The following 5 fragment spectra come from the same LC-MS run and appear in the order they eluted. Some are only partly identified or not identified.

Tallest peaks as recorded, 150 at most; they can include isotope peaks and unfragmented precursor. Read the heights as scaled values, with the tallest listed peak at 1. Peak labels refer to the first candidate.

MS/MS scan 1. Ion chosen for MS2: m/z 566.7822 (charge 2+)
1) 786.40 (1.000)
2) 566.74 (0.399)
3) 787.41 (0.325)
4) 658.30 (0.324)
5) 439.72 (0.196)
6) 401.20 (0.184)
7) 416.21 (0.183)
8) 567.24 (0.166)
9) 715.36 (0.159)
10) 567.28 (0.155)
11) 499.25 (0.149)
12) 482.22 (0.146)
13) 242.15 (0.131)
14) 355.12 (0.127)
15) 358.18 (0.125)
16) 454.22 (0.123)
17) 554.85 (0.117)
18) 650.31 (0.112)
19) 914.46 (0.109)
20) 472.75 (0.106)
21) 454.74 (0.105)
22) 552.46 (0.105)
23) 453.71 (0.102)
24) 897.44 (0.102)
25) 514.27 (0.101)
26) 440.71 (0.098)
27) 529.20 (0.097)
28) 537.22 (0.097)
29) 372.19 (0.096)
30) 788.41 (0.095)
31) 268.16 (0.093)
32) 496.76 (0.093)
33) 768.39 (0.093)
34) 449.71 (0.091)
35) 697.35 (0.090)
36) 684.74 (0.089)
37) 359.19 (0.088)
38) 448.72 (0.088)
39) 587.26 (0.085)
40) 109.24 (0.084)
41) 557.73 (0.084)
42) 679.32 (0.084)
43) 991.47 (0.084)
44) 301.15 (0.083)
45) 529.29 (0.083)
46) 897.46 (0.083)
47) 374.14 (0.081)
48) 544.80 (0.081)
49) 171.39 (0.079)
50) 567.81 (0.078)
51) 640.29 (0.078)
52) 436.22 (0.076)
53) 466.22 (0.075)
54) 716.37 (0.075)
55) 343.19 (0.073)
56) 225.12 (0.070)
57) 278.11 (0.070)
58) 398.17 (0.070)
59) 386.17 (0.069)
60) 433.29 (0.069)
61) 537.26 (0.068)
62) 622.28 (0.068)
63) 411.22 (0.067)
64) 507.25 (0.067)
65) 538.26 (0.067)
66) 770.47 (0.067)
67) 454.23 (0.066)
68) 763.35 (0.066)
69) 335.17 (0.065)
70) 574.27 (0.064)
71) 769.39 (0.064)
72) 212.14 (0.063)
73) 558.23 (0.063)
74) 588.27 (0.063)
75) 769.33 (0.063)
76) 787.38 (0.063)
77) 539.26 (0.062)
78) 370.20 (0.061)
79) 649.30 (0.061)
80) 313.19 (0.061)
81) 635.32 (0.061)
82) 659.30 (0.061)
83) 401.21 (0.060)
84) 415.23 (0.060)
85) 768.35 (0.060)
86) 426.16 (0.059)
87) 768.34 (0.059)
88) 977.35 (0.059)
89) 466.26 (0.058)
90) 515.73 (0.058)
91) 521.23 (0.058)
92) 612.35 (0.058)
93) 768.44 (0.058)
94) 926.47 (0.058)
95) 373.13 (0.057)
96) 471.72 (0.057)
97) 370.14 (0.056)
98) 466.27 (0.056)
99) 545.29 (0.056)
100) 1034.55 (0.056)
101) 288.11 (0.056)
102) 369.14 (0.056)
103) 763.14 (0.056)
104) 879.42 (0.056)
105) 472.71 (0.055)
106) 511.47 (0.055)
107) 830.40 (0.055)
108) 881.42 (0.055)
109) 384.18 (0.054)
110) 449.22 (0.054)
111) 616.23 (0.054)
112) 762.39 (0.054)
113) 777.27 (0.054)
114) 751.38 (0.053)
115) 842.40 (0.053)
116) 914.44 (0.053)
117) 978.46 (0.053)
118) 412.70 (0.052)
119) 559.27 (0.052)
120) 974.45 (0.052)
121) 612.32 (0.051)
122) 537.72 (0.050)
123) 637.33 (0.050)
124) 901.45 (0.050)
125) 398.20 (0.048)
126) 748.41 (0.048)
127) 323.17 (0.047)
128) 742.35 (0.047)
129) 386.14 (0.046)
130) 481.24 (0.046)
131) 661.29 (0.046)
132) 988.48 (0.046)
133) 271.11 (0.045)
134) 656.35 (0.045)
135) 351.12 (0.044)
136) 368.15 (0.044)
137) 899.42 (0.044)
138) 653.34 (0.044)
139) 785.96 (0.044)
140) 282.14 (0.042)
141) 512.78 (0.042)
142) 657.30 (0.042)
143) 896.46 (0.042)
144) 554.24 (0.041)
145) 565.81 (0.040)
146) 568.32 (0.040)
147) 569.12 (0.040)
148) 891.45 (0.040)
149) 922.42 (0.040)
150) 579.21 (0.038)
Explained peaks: 225.12 b(2)-NH3, 242.15 b(2), 313.19 b(3), 335.17 y(2), 370.20 b(4), 481.24 b(5)-H2O, 482.22 b(5)-NH3, 499.25 b(5), 521.23 y(4), 612.35 b(6), 763.35 y(6)
Suggested sequence: IQAGEIGEM[+57.0215]K (confidence 40%)

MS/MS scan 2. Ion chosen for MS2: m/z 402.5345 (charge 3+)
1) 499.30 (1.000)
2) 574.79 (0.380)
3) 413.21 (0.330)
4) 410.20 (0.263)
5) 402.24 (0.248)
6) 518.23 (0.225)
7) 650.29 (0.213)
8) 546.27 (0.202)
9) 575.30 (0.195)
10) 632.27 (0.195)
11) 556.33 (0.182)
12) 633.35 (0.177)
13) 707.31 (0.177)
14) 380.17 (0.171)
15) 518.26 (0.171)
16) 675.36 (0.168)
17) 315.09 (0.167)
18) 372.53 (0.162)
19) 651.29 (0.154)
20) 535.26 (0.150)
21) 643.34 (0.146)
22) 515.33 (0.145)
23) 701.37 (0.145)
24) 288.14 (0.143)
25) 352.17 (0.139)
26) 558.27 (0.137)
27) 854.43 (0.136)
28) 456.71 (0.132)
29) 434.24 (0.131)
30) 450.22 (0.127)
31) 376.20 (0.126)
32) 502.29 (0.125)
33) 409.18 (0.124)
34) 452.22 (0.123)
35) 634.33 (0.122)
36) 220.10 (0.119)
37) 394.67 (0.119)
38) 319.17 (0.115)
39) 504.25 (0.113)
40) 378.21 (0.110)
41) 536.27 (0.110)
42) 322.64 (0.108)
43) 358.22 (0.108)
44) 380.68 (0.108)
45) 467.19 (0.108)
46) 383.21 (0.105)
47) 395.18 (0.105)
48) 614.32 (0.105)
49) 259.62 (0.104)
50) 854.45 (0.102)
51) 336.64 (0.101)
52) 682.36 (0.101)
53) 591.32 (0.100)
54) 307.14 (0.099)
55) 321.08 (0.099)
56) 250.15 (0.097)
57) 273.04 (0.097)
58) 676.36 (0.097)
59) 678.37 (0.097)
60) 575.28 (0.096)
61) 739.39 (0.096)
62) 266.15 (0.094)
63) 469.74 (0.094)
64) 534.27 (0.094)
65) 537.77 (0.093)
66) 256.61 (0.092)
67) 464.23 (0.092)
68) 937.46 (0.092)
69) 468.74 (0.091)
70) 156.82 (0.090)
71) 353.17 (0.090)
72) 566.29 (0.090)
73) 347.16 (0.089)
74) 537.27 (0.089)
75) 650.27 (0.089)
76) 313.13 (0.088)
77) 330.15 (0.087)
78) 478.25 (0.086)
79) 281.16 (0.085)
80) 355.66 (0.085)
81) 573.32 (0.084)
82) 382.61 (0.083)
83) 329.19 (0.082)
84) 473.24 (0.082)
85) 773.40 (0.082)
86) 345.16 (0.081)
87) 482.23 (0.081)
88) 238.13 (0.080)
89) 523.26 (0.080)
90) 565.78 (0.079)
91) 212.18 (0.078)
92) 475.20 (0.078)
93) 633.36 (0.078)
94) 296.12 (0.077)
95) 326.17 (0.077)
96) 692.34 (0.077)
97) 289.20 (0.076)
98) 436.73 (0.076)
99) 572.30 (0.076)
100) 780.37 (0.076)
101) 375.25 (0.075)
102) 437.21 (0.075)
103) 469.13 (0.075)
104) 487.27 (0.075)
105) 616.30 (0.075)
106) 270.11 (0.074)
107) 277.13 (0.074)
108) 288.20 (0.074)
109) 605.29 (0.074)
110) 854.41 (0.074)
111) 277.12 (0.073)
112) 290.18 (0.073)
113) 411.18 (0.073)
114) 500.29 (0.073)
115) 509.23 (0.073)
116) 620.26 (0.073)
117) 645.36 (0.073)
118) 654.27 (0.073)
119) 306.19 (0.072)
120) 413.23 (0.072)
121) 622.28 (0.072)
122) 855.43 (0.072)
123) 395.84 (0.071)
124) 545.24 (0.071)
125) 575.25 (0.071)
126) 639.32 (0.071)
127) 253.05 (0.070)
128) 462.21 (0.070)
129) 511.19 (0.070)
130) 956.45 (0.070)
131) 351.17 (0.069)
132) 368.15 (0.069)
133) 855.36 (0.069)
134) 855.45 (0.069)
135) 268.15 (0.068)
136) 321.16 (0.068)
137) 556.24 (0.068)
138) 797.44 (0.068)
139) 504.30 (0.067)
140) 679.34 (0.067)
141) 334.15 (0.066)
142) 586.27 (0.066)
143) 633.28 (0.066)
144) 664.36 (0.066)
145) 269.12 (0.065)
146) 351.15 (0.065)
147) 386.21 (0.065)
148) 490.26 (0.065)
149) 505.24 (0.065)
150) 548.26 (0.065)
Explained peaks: none made
Suggested sequence: unidentified

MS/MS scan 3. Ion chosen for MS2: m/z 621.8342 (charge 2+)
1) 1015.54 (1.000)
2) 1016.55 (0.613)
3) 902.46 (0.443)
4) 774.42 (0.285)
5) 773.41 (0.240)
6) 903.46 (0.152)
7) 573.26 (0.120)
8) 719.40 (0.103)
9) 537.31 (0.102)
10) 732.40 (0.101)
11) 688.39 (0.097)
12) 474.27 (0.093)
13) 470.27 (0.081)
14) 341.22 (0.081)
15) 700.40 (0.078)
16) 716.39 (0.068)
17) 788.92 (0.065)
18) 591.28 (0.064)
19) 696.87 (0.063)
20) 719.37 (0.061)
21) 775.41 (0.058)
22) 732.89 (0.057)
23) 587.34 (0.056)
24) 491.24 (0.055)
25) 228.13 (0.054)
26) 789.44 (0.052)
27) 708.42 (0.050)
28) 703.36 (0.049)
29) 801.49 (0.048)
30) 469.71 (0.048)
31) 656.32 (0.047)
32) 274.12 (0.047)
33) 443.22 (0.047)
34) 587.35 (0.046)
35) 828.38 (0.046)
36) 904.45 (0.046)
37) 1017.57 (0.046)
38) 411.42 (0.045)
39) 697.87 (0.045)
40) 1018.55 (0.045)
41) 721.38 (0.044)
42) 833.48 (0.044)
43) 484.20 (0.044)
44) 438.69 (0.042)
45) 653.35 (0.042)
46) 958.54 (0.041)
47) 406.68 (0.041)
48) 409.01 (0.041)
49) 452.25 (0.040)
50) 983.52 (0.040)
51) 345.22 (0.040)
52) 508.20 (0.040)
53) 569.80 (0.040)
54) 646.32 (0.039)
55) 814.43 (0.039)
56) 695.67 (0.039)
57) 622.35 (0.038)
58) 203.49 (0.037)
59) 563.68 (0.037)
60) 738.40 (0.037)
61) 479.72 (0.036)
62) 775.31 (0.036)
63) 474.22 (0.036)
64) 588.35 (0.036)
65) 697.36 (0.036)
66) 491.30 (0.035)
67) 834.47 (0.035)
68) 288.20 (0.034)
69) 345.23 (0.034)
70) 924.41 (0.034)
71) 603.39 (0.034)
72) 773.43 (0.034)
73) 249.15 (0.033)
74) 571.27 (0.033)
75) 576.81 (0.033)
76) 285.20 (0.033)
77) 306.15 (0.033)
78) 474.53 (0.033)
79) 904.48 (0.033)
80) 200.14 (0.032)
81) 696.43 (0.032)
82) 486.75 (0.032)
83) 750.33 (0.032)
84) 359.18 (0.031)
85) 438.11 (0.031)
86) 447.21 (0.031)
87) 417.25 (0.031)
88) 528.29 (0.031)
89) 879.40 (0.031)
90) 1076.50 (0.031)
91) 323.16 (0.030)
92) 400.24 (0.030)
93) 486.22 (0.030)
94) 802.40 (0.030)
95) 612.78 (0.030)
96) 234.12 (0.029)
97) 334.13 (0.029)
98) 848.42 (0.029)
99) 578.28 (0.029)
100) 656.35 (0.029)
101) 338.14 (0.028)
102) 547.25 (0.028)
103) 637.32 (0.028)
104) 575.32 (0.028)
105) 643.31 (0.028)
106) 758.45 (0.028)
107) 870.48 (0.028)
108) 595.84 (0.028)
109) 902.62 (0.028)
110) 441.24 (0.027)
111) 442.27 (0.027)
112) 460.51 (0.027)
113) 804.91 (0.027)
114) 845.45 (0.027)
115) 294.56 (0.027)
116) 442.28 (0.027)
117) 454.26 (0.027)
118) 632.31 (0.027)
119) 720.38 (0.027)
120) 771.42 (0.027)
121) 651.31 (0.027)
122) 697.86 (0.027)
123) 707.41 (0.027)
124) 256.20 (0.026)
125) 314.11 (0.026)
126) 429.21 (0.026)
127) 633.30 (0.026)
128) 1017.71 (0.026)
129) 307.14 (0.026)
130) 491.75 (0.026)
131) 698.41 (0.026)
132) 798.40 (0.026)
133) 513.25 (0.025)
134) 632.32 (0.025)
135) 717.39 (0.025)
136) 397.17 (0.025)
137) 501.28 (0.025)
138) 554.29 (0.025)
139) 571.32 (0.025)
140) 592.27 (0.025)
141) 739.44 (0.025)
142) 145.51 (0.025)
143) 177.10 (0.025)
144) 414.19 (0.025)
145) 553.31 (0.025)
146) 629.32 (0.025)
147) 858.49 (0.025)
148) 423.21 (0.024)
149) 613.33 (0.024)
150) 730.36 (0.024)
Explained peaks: 200.14 a(2), 228.13 b(2), 288.20 y(2), 341.22 b(3), 345.23 y(3), 443.22 y(8)-NH3²⁺, 452.25 b(4)-H2O, 470.27 b(4), 474.27 y(4), 587.35 y(5), 613.33 precursor-NH3²⁺, 656.32 b(6), 716.39 y(6), 717.39 y(6) M+1, 773.41 y(7), 902.46 y(8), 903.46 y(8) M+1, 1015.54 y(9), 1016.55 y(9) M+1
Suggested sequence: [+57.0215]-GILEGELEGIR (confidence 60%)

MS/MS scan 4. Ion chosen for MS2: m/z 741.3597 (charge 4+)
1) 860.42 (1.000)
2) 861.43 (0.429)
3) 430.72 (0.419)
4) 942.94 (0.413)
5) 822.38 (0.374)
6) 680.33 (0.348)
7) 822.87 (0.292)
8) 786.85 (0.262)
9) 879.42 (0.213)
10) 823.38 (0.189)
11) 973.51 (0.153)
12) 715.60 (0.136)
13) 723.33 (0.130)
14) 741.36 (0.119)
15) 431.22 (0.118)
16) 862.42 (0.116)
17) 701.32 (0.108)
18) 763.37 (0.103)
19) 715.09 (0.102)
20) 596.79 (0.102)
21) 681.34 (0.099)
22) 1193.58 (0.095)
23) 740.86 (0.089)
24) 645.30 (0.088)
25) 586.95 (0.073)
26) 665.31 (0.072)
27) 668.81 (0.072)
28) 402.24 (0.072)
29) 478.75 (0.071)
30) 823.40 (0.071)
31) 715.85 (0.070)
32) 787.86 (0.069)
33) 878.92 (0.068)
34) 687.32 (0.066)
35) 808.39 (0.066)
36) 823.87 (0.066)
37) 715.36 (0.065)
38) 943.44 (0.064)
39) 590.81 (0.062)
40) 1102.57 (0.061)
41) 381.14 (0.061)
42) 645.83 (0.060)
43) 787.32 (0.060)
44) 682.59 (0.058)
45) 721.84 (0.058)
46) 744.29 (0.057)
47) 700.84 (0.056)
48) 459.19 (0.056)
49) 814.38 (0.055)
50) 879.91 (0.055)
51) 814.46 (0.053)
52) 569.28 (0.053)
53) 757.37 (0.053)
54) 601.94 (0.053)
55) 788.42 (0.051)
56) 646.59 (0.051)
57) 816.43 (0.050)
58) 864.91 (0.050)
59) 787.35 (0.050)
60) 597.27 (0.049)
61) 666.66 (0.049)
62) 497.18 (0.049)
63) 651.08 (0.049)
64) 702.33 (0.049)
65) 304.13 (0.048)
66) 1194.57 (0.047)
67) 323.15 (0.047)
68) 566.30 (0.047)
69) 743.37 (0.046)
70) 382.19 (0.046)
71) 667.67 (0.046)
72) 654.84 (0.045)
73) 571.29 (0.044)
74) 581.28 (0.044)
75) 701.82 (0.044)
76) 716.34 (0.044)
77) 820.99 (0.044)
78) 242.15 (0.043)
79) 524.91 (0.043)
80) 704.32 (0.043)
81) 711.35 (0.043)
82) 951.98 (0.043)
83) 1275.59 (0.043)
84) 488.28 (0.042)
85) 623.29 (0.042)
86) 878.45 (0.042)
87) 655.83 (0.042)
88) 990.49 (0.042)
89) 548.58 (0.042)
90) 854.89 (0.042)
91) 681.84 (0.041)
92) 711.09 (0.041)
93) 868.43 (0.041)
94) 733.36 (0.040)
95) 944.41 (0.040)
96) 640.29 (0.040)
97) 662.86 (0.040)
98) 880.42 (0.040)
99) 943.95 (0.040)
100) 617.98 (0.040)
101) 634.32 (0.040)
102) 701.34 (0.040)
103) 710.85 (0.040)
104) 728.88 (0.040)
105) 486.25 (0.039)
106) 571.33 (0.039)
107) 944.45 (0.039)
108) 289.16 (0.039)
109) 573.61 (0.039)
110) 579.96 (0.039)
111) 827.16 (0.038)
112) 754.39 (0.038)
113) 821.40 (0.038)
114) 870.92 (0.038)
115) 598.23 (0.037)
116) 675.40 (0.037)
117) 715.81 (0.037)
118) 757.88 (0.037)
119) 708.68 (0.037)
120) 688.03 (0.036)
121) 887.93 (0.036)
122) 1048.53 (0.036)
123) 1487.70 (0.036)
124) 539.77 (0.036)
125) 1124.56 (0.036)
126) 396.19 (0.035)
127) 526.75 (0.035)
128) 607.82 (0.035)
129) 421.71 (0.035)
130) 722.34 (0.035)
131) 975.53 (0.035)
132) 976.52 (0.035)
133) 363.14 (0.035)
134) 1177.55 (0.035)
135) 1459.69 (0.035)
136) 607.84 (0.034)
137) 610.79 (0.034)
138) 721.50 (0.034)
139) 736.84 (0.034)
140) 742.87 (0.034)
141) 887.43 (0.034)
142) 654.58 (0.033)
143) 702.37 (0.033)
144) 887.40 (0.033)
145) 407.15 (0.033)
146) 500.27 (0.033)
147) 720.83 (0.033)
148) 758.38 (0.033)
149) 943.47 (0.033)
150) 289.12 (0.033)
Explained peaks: 363.14 b(3)-H2O, 381.14 b(3), 402.24 y(3), 524.91 b(13)³⁺, 539.77 y(8)²⁺, 548.58 b(14)³⁺, 666.66 b(17)³⁺, 680.33 y(5), 681.34 y(5) M+1, 744.29 b(6), 786.85 b(13)²⁺, 787.35 b(13)²⁺ M+1, 822.38 b(14)²⁺, 878.92 b(15)²⁺, 887.43 b(22)³⁺, 942.94 b(16)²⁺, 990.49 b(17)-H2O²⁺, 1275.59 b(10)
Suggested sequence: DQHDTFFLRDPAEALQLPM[+57.0215]DYVQR (confidence 40%)

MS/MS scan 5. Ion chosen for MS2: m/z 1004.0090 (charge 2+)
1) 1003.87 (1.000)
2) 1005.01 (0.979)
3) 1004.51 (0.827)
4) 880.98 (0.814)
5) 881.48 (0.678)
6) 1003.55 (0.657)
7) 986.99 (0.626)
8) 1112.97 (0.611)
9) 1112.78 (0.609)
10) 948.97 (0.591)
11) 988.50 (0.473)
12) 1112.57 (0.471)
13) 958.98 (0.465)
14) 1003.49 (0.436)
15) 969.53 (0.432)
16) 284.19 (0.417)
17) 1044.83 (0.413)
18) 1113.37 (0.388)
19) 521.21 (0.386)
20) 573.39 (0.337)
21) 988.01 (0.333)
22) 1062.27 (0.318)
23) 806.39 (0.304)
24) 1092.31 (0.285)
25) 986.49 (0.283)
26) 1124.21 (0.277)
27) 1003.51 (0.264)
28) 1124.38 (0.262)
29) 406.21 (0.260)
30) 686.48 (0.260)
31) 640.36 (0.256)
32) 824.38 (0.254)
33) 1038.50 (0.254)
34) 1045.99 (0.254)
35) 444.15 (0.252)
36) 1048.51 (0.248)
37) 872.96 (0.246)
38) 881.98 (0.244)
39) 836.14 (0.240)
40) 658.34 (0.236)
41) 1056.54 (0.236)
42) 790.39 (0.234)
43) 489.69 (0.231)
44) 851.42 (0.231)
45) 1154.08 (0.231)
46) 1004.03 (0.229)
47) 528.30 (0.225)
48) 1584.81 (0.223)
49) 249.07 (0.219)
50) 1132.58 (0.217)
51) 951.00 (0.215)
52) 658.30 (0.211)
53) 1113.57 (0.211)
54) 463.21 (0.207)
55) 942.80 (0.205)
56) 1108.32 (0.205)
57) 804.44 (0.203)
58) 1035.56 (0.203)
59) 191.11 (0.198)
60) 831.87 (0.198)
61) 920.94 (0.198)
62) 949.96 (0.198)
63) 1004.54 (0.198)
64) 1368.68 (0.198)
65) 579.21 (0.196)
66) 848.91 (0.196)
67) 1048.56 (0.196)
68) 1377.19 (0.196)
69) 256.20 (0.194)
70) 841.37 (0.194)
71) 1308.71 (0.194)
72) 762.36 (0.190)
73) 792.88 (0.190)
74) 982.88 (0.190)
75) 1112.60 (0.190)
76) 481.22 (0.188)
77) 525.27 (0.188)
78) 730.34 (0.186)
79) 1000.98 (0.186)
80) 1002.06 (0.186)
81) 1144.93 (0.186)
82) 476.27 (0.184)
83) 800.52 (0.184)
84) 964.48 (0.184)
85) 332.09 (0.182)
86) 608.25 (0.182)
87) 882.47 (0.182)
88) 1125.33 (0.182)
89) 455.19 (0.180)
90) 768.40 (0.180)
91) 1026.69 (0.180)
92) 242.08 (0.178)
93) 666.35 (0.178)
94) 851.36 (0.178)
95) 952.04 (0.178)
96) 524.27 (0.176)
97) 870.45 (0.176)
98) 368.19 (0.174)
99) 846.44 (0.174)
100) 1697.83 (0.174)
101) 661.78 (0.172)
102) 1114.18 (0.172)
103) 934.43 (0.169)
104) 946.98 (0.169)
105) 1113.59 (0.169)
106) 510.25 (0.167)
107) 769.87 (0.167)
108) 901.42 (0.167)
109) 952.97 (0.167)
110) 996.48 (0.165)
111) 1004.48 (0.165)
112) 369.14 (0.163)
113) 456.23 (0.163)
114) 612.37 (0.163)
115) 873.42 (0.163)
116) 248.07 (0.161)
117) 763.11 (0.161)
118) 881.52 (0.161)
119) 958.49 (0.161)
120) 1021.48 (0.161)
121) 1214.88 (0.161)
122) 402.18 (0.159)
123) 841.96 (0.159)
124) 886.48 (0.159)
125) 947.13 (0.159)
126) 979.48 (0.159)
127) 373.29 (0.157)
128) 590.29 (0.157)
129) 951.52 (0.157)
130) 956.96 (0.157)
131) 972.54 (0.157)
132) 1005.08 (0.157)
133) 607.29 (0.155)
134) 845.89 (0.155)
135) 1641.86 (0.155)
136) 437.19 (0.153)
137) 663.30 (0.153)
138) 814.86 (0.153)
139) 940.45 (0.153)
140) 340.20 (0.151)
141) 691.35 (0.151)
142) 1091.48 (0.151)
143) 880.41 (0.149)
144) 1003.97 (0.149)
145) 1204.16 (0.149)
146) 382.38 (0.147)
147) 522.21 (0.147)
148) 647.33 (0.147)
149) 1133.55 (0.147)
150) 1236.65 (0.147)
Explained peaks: 256.20 a(2), 284.19 b(2), 510.25 b(4)-NH3, 521.21 y(4), 522.21 y(4) M+1, 612.37 a(5), 640.36 b(5), 762.36 y(6), 951.52 b(8)-H2O, 969.53 b(8), 1021.48 y(8)-NH3, 1038.50 y(8), 1132.58 b(9), 1133.55 y(9)-H2O, 1584.81 b(13)-NH3
Suggested sequence: [+57.0215]-LLDQLTDIYLQLDC[+57.0215]AR (confidence 25%)

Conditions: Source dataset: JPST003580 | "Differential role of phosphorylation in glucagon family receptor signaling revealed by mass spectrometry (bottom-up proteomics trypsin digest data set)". Biological source: Homo sapiens. Sample details: strain: FreeStyle 293-F; material: cells; treatment: glucagon (1-29); dose: 1 µM; time: 10 min. Proteolysis: trypsin.